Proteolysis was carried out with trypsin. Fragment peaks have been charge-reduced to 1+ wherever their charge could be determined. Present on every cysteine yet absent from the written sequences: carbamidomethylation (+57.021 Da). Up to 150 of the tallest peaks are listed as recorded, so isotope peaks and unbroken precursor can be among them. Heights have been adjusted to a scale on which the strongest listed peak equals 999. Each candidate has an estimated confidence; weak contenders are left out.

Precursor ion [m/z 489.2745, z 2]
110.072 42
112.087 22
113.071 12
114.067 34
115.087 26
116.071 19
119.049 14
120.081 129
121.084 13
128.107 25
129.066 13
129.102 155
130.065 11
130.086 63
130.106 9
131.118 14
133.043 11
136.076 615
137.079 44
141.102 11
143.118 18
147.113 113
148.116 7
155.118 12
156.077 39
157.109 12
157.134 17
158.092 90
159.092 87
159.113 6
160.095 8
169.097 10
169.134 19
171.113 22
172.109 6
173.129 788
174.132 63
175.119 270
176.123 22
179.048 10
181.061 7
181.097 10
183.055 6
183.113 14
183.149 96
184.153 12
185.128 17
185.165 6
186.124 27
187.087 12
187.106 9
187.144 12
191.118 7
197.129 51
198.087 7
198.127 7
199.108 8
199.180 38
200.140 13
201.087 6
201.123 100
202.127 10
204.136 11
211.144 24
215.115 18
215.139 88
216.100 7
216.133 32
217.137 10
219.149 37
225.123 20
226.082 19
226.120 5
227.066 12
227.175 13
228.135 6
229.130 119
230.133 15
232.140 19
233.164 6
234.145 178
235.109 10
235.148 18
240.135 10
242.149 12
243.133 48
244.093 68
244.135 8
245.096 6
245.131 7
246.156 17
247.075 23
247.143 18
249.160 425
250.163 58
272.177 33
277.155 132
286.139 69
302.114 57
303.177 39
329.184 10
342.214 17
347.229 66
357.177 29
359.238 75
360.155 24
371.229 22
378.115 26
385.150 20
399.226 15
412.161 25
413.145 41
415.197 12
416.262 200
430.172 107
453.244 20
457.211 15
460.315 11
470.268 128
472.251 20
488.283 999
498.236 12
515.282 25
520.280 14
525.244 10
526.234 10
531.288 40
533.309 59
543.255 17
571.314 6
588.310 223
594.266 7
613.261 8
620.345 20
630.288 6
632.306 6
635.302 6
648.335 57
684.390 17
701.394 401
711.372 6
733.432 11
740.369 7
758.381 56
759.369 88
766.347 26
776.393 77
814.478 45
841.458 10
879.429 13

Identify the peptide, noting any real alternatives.
YLLGDIAGR
Match confidence: near certain, 99%

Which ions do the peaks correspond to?
112.09 -> imm. R-17, 136.08 -> imm. Y, 137.08 -> imm. Y iso1, 157.11 -> y(1)-18, 158.09 -> y(1)-17, 175.12 -> y(1), 176.12 -> y(1) iso1, 215.12 -> y(2)-17, 232.14 -> y(2), 242.15 -> IAG internal, 249.16 -> a(2), 250.16 -> a(2) iso1, 277.16 -> b(2), 286.14 -> LGD internal, 303.18 -> y(3), 357.18 -> GDIA internal, 399.23 -> y(8)-17^2, 416.26 -> y(4), 531.29 -> y(5), 588.31 -> y(6), 701.39 -> y(7), 814.48 -> y(8)

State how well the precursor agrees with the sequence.
Calculation gives m/z 489.2744, hence an error of +0.3 ppm.

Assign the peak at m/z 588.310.
The signal at m/z 588.310 corresponds to y(6), namely the last 6 residues (GDIAGR), charge 1+.